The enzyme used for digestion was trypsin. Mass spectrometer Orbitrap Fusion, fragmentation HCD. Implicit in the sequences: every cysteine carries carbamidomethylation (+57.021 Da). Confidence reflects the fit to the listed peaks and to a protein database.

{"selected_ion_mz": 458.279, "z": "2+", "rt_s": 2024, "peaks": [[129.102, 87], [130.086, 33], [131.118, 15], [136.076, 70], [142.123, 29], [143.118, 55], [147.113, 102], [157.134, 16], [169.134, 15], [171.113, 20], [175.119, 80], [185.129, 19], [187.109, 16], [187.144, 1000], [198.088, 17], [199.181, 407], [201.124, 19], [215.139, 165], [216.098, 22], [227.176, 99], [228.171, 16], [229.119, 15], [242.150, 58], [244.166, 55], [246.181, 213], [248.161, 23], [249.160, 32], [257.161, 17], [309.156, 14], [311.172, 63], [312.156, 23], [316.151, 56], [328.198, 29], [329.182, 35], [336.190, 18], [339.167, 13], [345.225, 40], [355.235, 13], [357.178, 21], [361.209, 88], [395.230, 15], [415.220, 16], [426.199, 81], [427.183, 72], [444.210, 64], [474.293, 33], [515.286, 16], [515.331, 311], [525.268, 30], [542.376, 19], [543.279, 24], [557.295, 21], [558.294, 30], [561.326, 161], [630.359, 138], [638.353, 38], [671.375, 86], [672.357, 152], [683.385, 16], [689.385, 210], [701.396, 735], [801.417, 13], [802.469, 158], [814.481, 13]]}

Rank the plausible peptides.
ILQSIDVK, secure, 99%

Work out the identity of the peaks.
147.113 y1 +K, 246.181 y2 +V, 361.209 y3 +D, 474.293 y4 +I, 561.326 y5 +S, 689.385 y6 +Q, 802.469 y7 +L, 227.176 b2 +IL, 355.235 b3 +Q, 129.102 y1-H2O, 130.086 y1-NH3, 228.171 y2-H2O, 671.375 y6-H2O, 672.357 y6-NH3, 336.190 y6-H2O 2+, 199.181 a2, 311.172 internal LQS-H2O, 316.151 internal SID, 329.182 internal LQS, 415.220 internal SIDV, 444.210 internal QSID
Probably mixed in: TIADGIAVR, 2+, precursor 458.27. Ions: 175.119 y1, 215.139 b2, 345.225 y3, 515.331 y5, 630.359 y6, 701.396 y7, 814.481 y8